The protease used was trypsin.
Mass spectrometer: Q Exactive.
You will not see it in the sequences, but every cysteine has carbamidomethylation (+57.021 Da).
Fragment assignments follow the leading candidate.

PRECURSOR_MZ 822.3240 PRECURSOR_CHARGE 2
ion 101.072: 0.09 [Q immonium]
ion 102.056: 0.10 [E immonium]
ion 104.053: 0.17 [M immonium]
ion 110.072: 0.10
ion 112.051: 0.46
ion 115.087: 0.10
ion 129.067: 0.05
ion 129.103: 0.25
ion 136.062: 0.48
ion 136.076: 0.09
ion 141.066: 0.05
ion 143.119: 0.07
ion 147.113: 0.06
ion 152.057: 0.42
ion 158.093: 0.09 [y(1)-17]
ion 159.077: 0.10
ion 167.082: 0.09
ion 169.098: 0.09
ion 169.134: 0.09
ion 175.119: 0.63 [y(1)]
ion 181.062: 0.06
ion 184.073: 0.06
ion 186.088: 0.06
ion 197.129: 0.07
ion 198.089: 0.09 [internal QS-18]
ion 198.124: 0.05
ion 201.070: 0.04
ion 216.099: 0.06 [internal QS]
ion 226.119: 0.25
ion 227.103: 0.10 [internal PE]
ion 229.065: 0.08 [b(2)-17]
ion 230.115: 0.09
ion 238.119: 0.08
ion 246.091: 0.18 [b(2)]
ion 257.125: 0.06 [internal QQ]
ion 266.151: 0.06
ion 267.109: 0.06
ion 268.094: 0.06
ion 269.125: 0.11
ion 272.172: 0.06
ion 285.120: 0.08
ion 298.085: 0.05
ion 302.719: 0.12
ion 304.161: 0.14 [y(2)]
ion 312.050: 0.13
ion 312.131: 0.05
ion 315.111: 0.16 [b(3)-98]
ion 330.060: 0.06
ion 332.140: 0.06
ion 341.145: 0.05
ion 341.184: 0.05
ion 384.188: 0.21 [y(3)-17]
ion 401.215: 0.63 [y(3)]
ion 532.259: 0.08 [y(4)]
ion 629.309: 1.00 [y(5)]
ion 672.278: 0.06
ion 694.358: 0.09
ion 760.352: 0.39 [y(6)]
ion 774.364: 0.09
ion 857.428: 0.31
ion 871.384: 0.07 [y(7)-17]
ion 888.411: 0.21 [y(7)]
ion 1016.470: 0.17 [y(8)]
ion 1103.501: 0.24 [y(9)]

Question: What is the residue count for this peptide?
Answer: The peptide is 13 residues long.

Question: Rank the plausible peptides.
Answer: MNS[Phospho]QSQQMPMPER, 98%

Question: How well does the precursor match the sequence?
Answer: Referenced to the computed m/z of 822.3224, the error is +1.9 ppm.